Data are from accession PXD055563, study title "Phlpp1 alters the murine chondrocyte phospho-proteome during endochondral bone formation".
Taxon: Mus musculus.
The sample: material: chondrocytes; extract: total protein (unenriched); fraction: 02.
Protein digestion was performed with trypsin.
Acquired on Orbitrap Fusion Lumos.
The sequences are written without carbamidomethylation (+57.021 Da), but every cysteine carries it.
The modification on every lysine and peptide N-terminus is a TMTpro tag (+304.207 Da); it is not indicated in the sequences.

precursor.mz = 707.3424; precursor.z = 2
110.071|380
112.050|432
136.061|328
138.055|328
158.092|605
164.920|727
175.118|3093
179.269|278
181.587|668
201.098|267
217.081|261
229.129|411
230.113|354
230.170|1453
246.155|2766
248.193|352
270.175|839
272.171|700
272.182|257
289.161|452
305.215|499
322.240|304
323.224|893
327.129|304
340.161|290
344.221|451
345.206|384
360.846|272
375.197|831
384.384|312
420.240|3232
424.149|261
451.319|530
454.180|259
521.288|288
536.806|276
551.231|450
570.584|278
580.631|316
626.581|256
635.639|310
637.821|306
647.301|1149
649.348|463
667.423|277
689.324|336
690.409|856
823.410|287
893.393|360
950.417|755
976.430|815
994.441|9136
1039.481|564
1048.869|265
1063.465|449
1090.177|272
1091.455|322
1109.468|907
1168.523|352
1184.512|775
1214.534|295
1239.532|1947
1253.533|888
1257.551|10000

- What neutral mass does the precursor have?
  Subtract 1.00728 from the m/z and multiply the result by 2: 1412.670 Da.

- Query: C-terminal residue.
  Arginine, i.e. R.

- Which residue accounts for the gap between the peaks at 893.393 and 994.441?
  With a residue mass of 101.048, threonine (T) matches the gap of 101.048.

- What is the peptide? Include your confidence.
  * N[Deamidated]TQSSSEEAR [99%]

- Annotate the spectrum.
  175.118,y1
246.155,y2
375.197,y3
893.393,y8
994.441,y9
420.240,b1
521.288,b2
649.348,b3
823.410,b5
1039.481,b7
1168.523,b8
158.092,y1-NH3
229.129,y2-NH3
976.430,y9-H2O
217.081,internal SE
230.113,internal TQ
305.215,tag ion

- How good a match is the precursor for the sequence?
  Referenced to the computed m/z of 707.3425, the error is -0.1 ppm.

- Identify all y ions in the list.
  y1, y2, y3, y8 and y9.

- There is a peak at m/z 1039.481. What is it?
  m/z 1039.481 is identified as b7, representing the first 7 residues (NTQSSSE), charge 1+.